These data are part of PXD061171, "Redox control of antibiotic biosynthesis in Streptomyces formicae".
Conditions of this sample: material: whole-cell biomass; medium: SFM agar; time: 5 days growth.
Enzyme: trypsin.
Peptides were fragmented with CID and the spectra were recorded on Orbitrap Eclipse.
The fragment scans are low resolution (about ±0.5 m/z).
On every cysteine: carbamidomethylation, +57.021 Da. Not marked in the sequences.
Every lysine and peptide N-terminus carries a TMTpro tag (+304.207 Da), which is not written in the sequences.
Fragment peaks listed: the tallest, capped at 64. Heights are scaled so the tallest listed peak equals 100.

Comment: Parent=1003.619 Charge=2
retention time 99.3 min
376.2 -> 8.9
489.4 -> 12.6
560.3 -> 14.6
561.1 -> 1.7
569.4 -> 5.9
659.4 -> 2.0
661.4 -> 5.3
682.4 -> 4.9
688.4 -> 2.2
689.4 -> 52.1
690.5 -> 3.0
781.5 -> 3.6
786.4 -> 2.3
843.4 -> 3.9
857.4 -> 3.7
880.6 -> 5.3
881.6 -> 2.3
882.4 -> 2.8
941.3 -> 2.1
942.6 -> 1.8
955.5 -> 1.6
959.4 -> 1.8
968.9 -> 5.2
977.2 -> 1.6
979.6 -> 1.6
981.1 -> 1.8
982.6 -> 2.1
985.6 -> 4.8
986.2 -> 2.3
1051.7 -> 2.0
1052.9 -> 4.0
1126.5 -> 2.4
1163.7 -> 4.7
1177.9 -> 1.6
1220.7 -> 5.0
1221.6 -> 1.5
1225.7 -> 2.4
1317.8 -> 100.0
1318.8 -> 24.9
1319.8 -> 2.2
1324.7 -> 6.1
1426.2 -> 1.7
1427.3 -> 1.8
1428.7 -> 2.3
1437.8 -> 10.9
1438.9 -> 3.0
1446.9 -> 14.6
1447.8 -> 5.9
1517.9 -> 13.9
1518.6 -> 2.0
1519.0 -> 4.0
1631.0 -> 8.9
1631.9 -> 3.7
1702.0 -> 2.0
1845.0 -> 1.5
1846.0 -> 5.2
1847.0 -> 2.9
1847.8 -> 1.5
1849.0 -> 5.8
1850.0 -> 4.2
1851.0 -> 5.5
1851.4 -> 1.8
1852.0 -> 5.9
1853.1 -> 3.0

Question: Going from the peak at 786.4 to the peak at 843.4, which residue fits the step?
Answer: Taking the difference yields 57.0, in agreement with glycine (G), residue mass 57.0.

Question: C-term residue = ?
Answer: Arginine, symbol R.

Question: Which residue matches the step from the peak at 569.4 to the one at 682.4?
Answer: The spacing comes out at 113.0. That corresponds to leucine or isoleucine (L/I), residue mass 113.1.

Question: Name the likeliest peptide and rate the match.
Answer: ALAEPGPSVVVLPALLR
Posterior probability: 99%

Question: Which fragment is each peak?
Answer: [(376.2, "b1"), (489.4, "b2"), (560.3, "b3"), (561.1, "b3 isotope"), (569.4, "y5"), (659.4, "y13++"), (661.4, "a4"), (682.4, "y6"), (689.4, "b4"), (690.5, "b4 isotope"), (781.5, "y7"), (786.4, "b5"), (843.4, "b6"), (880.6, "y8"), (881.6, "y8 isotope"), (1163.7, "y11"), (1220.7, "y12"), (1221.6, "y12 isotope"), (1225.7, "b10"), (1317.8, "y13"), (1318.8, "y13 isotope"), (1324.7, "b11"), (1428.7, "y14-H2O"), (1437.8, "b12"), (1438.9, "b12 isotope"), (1446.9, "y14"), (1447.8, "y14 isotope"), (1517.9, "y15"), (1631.0, "y16"), (1631.9, "y16 isotope"), (1702.0, "b15-NH3")]

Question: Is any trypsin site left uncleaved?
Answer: Zero.

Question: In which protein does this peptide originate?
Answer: Acetolactate synthase large subunit (KY5_2907c, A0A291Q8W4), residues 538 to 554.

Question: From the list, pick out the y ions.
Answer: y5, y6, y7, y8, y11, y12, y13, y14, y15 and y16.

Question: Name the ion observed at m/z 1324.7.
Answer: The ion b11 accounts for m/z 1324.7: the first 11 residues (ALAEPGPSVVV), charge 1+.